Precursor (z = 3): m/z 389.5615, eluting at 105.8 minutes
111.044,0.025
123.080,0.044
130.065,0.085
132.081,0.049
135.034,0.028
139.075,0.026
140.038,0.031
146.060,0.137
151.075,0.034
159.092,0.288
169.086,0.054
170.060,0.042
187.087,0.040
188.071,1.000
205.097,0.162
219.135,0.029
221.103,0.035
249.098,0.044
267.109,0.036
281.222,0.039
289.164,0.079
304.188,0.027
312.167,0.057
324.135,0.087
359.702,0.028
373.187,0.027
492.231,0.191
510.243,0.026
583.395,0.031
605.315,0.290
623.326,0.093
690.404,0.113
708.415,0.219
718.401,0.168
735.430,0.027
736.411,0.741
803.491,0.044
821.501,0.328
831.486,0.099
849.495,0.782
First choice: EHSRLLLLW
Posterior probability: 99%
Other possibilities: n/a
Modified residues: none
Chemical formula: C55H87N15O13
Theoretical neutral mass: 1165.6608 Da
Matched intensity: 63%
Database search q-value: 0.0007
Protein: Rootletin (CROCC, Q5TZA2)
Measured neutral mass: 1165.663 Da
Peak annotations:
159.092  imm. W
187.087  y1-H2O
205.097  y1
249.098  b2-H2O
267.109  b2
312.167  b5 2+
359.702  b6-H2O 2+
492.231  b4-H2O
510.243  b4
605.315  b5-H2O
623.326  b5
708.415  a6
718.401  b6-H2O
736.411  b6
821.501  a7
831.486  b7-H2O
849.495  b7

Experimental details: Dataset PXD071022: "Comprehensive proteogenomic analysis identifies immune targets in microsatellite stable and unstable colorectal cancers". The biological material was derived from Homo sapiens. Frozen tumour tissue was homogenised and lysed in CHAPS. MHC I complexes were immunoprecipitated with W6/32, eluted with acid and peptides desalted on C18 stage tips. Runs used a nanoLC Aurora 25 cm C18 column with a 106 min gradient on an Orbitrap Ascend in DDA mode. Sample details: material: primary tumor tissue (colon); clinical group: colorectal adenocarcinoma; extract: HLA class I peptides (W6/32 immunoprecipitation). No digest: the peptides were measured without adding a protease. The mass spectrometer was Orbitrap Ascend.